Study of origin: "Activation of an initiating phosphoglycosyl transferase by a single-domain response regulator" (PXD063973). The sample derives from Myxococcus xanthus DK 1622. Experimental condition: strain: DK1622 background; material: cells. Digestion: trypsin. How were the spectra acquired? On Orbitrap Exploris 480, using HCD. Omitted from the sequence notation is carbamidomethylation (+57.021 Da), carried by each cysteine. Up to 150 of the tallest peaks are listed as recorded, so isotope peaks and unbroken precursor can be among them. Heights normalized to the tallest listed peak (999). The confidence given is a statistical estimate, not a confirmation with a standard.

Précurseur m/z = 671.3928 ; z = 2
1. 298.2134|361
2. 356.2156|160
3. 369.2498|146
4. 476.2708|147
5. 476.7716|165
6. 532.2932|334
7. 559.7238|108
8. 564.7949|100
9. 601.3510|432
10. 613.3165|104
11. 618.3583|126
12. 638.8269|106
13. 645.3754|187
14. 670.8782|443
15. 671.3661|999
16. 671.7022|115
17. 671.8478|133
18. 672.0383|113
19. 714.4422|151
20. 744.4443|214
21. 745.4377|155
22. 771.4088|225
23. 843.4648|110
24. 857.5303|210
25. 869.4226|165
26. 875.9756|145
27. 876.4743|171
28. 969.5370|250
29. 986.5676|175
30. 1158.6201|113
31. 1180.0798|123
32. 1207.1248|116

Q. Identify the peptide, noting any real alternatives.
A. ELLELVLPM[Oxidation]LR
Chance of being right: 0.99
Could also be: -

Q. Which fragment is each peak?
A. [(356.2156, "b3"), (532.2932, "y4"), (645.3754, "y5"), (744.4443, "y6"), (857.5303, "y7"), (969.5370, "y8-NH3"), (986.5676, "y8")]

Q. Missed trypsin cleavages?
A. Zero missed sites.

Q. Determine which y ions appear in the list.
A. y4, y5, y6, y7 and y8.

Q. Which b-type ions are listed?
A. b3.